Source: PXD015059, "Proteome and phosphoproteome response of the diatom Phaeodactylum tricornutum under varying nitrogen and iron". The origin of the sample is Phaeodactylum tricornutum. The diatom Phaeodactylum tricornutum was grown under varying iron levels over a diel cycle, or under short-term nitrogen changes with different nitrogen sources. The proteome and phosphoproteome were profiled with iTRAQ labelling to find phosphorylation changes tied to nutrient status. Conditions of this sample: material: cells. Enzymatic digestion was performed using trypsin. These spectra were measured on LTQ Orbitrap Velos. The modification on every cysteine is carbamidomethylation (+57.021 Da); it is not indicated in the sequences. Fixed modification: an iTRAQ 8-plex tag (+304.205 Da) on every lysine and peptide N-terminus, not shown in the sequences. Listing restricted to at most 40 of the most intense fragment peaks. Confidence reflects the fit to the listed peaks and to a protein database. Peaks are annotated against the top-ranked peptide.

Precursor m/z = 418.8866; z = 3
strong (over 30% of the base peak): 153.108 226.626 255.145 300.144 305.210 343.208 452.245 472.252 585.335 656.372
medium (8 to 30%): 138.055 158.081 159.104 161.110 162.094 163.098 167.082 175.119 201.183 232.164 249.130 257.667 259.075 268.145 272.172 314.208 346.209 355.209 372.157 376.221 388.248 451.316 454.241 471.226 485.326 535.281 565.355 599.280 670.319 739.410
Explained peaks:
y1 +R 175.12
y2 +P 272.17
y3 +A 343.21
y4 +E 472.25
y5 +L 585.34
y6 +A 656.37
b1 +M(+15.99) 452.25
b2 +M(+15.99) 599.28
b3 +A 670.32
y2-NH3 255.15
y4-H2O 454.24
y7-CH4SO 739.41
b2-CH4SO 535.28
tag ion 305.21
Candidate sequences:
1) M(+15.99)M(+15.99)ALEAPR, 99%
Modified residues: oxidation on M1 and oxidation on M2 | Molecular formula: C45[13C]7H91N14[15N]O16S2 | Monoisotopic mass: 1253.6415 Da | Intensity explained: 52% | Backbone bonds with an ion: 7 of 7 | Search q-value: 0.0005 | Observed mass: 1253.638 Da